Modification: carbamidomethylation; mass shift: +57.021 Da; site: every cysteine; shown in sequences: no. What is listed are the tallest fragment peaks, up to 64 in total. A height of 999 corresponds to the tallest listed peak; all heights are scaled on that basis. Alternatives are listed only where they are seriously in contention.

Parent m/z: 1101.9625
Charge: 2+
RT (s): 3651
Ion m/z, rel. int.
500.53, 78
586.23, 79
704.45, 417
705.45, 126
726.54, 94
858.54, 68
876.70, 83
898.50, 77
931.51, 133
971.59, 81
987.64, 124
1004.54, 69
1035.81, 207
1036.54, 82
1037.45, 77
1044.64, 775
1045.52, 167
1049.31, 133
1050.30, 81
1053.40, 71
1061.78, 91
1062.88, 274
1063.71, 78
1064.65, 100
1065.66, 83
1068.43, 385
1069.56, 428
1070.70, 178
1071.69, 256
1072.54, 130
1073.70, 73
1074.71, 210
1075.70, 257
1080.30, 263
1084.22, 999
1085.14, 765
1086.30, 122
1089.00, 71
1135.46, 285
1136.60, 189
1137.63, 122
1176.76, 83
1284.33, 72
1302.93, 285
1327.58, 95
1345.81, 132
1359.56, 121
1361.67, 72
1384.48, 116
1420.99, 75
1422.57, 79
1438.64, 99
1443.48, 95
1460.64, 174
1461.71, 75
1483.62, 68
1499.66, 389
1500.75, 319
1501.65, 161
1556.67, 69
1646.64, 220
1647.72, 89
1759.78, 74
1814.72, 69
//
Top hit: DNLTLWTSDMQGDGEEQNK plus a sodium ion in place of a proton (+21.982 Da), site not determined (high, 90%)
Protein match: 14-3-3 protein epsilon (Ywhae, P62259)
Protein's organism: Mus musculus
Neutral mass: 2201.910 Da
Ions assigned: y6 at 704.45, y9 at 1004.54, y10 at 1135.46, y12 at 1359.56, y13 at 1460.64, y14 at 1646.64, y15 at 1759.78, y17(2+) at 987.64, y18(2+) at 1044.64, b8 at 931.51, b9 at 1068.43, b11 at 1327.58, b12 at 1384.48, b13 at 1499.66, b14 at 1556.67, b16 at 1814.72, y8-H2O at 858.54, y13-NH3 at 1443.48, b6-NH3 at 726.54, y6+i at 705.45, y10+i at 1136.60, y13+i at 1461.71, b13+i at 1500.75, y14+i at 1647.72

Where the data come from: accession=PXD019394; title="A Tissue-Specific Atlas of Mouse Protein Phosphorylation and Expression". Sampled organism(s): Mus musculus. Sample details: run type: fraction series; material: brain; extract: whole proteome, in-gel tryptic digest; fraction: 10. The sample was digested using trypsin. Tandem mass spectra were obtained on LTQ Orbitrap by means of CID fragmentation. Fragment m/z values are accurate only to about 0.5.